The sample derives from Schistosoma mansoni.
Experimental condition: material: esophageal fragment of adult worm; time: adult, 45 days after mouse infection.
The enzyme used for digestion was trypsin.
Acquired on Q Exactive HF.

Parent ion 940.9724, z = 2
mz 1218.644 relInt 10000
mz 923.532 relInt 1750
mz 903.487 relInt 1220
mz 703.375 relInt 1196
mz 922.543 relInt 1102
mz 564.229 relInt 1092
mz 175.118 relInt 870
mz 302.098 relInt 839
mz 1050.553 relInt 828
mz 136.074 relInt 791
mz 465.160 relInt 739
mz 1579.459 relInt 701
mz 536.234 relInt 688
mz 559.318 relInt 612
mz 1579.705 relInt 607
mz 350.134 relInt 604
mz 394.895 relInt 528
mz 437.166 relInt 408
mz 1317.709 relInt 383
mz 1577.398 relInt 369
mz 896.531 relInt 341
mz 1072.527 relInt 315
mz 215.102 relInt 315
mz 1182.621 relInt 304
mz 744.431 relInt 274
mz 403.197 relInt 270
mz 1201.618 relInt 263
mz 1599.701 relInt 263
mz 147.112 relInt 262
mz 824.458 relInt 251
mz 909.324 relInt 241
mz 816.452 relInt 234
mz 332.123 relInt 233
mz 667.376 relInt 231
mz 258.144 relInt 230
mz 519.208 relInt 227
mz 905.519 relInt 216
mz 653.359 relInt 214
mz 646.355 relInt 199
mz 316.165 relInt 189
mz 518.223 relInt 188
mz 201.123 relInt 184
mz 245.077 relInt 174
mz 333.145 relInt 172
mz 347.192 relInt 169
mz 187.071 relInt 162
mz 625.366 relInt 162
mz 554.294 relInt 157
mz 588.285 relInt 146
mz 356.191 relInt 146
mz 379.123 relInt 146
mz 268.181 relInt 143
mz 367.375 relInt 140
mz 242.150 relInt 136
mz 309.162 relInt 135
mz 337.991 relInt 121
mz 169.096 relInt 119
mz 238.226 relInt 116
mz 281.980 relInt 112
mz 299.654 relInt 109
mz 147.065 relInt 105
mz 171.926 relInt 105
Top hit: VDEGYVPAFSLGSGQQVK [99%]
PTMs: none | Monoisotopic mass: 1879.9316 Da | Precursor mass error: -0.7 ppm | Backbone bonds with an ion: 10 of 17 | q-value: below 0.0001 | Order not shown by the fragments: V1-D2, E3-Y5, P7-A8, G14-V17
Annotated peaks: 136.074 = imm. Y | 147.112 = y1 | 169.096 = PA internal | 187.071 = EG internal | 201.123 = SL internal | 215.102 = b2 | 245.077 = DE internal | 258.144 = SLG internal | 302.098 = DEG internal | 316.165 = PAF internal | 332.123 = EGY-H2O internal | 350.134 = EGY internal | 356.191 = QQV internal | 403.197 = PAFS internal | 465.160 = DEGY internal | 536.234 = a5 | 559.318 = y5 | 564.229 = b5 | 646.355 = y6 | 703.375 = y7 | 816.452 = y8 | 903.487 = y9 | 1050.553 = y10 | 1201.618 = y12-NH3 | 1218.644 = y12 | 1317.709 = y13